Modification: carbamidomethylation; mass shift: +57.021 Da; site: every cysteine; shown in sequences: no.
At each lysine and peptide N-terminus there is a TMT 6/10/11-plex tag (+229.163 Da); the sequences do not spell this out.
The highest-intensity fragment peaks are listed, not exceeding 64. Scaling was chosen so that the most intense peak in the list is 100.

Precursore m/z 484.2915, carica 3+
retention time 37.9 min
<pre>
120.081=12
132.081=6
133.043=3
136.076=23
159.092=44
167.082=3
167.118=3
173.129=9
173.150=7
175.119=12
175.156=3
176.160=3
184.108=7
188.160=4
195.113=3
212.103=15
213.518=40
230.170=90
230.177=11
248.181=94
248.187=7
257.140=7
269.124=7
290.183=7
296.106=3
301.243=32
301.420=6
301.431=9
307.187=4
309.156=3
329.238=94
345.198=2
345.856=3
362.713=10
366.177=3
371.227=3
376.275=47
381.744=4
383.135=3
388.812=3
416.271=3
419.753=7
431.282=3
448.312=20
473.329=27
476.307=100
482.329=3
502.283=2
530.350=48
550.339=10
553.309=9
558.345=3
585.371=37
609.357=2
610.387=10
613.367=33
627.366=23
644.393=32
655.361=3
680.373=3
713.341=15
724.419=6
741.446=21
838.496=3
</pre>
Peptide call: VFHPPNGPK
Match confidence: secure, 99%
Close rivals: none in contention
Modifications: only the fixed ones; Formula: C63[13C]8H109N15[15N]2O15; Theoretical neutral mass: 1449.8498 Da; Precursor error: +2.0 ppm; Explained intensity: 65%; Bond coverage: 8 of 8; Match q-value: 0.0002; Species: Mus musculus; Precursor neutral mass: 1449.853 Da; Order taken from the database: none
Labelled peaks: 120.081 imm(F), 167.118 int PP-CO, 184.108 int PN-CO, 195.113 int PP, 212.103 int PN, 230.170 intact tag, 269.124 int PNG, 301.243 a1, 307.187 b3++, 309.156 int PPN, 329.238 b1, 362.713 y5-NH3++, 366.177 int PPNG, 371.227 y5++, 376.275 y1, 419.753 y6++, 448.312 a2, 473.329 y2, 476.307 b2, 530.350 y3, 553.309 y8-NH3++, 585.371 a3, 613.367 b3, 627.366 y4-NH3, 644.393 y4, 724.419 y5-NH3, 741.446 y5, 838.496 y6

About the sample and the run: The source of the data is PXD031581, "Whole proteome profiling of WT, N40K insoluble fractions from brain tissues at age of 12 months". The sample was prepared from Mus musculus. Conditions of this sample: run type: fraction series; material: hippocampus; time: 12 months of age; extract: RIPA-insoluble fraction (8 M urea, 2% SDS); tmt mix: wild type and N40K transgenic; fraction: 25. Cleaved with trypsin. Fragmentation was carried out by HCD, with Q Exactive HF as the instrument.